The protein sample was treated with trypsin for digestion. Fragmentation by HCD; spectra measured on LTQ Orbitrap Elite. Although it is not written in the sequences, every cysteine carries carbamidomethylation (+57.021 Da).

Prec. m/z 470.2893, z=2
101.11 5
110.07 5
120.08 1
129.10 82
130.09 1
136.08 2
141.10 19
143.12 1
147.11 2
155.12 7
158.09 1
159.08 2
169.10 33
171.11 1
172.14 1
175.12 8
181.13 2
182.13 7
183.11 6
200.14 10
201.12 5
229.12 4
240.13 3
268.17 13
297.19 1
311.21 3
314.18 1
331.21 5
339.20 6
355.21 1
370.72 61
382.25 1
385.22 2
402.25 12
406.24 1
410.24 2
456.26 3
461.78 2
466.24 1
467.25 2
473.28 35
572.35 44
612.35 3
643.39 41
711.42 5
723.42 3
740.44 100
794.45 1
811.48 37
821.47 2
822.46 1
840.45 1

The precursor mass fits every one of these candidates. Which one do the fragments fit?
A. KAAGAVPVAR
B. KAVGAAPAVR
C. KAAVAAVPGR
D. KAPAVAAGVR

D
Counting the matched b and y ions gives 6 for A, 6 for B, 6 for C and 12 for D.

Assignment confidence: very strong
Ion assignments: a1+ (101.11) | internal AP-CO (141.10) | internal AV-CO (143.12) | y1-NH3+ (158.09) | internal AP (169.10) | internal AV (171.11) | a2+ (172.14) | y1+ (175.12) | b2-H2O+ (182.13) | b2-NH3+ (183.11) | b2+ (200.14) | internal APA (240.13) | internal PAV (268.17) | b3+ (297.19) | y3-NH3+ (314.18) | y3+ (331.21) | internal APAV (339.20) | y8++ (370.72) | y4-NH3+ (385.22) | y4+ (402.25) | y9++ (406.24) | internal PAVAA (410.24) | y5-NH3+ (456.26) | p-NH3++ (461.78) | y5+ (473.28) | y6+ (572.35) | y7+ (643.39) | y8-NH3+ (723.42) | y8+ (740.44) | y9-NH3+ (794.45) | y9+ (811.48)